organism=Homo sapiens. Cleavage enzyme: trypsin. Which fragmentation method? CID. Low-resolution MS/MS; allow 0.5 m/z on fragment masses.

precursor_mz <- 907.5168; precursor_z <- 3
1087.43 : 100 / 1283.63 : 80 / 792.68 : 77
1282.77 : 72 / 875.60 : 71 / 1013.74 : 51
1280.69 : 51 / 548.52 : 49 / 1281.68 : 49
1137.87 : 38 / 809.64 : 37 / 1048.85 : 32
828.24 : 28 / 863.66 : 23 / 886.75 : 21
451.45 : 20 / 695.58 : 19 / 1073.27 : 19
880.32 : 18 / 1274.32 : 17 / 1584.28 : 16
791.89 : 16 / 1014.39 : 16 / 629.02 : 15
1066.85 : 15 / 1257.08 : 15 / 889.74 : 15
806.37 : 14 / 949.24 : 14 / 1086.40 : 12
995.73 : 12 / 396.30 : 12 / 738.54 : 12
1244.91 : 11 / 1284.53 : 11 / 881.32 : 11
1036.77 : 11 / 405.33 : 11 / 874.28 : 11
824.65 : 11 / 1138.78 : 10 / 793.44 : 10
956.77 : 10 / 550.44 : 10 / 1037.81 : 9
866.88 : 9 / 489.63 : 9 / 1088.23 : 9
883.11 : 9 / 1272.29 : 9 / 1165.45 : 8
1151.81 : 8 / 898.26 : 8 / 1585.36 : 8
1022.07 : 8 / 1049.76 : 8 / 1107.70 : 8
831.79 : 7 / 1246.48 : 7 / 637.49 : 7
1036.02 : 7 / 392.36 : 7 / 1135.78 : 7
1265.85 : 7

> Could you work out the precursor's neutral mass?
(m/z − 1.00728) × 3 = 2719.529 Da.

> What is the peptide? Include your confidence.
[TMTpro]-SSASTAVSAAPTEK[TMTpro]EFPK[TMTpro]
P(correct): 99%

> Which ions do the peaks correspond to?
392.36 b1; 451.45 y1; 548.52 y2; 550.44 b3; 637.49 b4; 695.58 y3; 738.54 b5; 792.68 y8^2; 809.64 b6; 824.65 y4; 828.24 y9^2; 863.66 y10^2; 898.26 y11-H2O^2; 949.24 b14^2; 956.77 y12^2; 995.73 b8; 1013.74 b15^2; 1066.85 b9; 1086.40 y15^2; 1087.43 b16^2; 1135.78 b17^2; 1137.87 b10; 1138.78 b10 13C; 1165.45 y17^2; 1257.08 y5

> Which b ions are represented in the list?
b1, b3, b4, b5, b6, b8, b9, b10, b14, b15, b16 and b17.

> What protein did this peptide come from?
Glucocorticoid receptor (NR3C1, P04150), residues 141 to 158.

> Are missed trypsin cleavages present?
1 missed: after K14.

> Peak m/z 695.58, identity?
m/z 695.58 is identified as y3, representing the last 3 residues (FPK), charge 1+.